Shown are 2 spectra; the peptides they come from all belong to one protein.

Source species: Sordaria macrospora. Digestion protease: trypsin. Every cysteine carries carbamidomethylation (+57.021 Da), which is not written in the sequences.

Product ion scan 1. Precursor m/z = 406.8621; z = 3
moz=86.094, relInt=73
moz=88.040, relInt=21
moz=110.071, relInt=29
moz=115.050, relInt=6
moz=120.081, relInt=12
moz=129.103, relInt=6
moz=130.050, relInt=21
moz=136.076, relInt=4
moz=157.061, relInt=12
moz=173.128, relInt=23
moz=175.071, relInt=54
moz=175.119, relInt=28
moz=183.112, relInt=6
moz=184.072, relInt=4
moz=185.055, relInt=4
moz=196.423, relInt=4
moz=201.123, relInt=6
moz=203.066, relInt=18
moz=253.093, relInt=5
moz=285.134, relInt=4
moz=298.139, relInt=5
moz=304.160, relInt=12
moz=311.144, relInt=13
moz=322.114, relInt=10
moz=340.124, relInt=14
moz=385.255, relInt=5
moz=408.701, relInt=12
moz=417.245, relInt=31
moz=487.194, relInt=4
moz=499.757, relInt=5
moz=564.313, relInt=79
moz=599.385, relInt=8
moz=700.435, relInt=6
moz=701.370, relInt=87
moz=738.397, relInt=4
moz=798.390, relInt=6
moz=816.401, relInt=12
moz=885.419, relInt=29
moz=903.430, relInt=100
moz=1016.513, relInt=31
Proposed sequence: DSLSDHFIER (confidence 0.99)
Peaks accounted for: y1 (175.12) | y2 (304.16) | y3 (417.25) | y4 (564.31) | y5 (701.37) | y6 (816.40) | y6(2+) (408.70) | y7 (903.43) | y8 (1016.51) | b2 (203.07) | y6-H2O (798.39) | y7-H2O (885.42) | y8-H2O(2+) (499.76) | b2-H2O (185.06) | b3-H2O (298.14) | a1 (88.04) | a2 (175.07) | int(SL-CO) (173.13) | int(SL-H2O) (183.11) | int(SL) (201.12) | int(DH) (253.09) | int(HF) (285.13) | int(SDH-H2O) (322.11) | int(SDH) (340.12) | int(SDHF) (487.19) | immonium L/I (86.09) | immonium H (110.07) | immonium F (120.08)

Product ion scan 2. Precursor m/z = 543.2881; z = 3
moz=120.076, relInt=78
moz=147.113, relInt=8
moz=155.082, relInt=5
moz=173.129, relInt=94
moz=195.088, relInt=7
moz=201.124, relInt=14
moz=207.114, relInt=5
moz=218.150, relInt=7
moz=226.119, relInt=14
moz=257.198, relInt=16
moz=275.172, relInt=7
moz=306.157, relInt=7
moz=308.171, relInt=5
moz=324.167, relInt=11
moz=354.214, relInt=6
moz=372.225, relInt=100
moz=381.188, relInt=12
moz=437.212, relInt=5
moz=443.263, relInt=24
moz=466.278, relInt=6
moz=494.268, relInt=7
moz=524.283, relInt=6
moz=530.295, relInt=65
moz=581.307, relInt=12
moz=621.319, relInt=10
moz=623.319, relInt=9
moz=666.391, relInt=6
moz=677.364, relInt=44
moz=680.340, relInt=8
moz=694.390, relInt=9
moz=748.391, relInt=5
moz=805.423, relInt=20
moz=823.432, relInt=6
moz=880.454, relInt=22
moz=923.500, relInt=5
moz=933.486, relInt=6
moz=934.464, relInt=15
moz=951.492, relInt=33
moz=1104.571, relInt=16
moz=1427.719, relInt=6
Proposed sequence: SLSVHGIEGAFSAPGAK (confidence 0.99)
Peaks accounted for: y1 (147.11) | y2 (218.15) | y3 (275.17) | y4 (372.23) | y5 (443.26) | y6 (530.30) | y7 (677.36) | y9 (805.42) | y10 (934.46) | y12 (1104.57) | y13(2+) (621.32) | y15 (1427.72) | b2 (201.12) | b5 (524.28) | b6 (581.31) | b7 (694.39) | b8 (823.43) | b9 (880.45) | b10 (951.49) | y4-H2O (354.21) | b10-H2O (933.49) | a2 (173.13) | a7 (666.39) | a10 (923.50) | int(PG) (155.08) | int(HG) (195.09) | int(APG) (226.12) | int(SVH-H2O) (306.16) | int(HGI) (308.17) | int(SVH) (324.17) | int(SVHG) (381.19) | int(HGIE) (437.21)

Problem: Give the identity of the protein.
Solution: Peptidase M20 dimerisation domain-containing protein (SMACR_06937, A0A8S8ZS56).

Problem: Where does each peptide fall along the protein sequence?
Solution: DSLSDHFIER (70-79), SLSVHGIEGAFSAPGAK (369-385).

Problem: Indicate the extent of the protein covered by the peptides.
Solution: Out of 533 residues, 27; that is 5%.